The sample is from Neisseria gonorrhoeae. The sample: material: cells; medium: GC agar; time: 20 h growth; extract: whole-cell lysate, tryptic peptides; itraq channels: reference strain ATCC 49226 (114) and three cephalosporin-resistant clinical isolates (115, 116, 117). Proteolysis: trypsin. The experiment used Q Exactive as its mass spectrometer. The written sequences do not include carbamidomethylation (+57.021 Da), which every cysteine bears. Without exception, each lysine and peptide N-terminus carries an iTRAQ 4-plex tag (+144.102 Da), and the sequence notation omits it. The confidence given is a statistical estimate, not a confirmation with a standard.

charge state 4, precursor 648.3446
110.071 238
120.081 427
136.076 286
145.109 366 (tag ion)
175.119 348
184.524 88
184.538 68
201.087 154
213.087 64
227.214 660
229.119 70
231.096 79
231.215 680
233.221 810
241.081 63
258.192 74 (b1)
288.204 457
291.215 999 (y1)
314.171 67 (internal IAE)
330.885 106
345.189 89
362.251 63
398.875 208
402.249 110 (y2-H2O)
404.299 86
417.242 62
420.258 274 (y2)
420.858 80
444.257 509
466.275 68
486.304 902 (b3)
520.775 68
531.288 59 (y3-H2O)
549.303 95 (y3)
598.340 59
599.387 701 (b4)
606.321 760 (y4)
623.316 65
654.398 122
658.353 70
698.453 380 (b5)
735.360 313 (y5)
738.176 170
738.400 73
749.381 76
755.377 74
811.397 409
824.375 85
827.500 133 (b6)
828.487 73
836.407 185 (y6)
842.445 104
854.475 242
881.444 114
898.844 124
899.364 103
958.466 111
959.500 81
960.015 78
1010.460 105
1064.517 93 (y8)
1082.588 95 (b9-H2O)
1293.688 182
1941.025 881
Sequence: LIDLVEESGIAEIEVTEGEEK (high, 99%)
Modified residues: only the fixed ones
Theoretical neutral mass: 2589.3516 Da
Mass error: -0.9 ppm
Explained intensity: 38%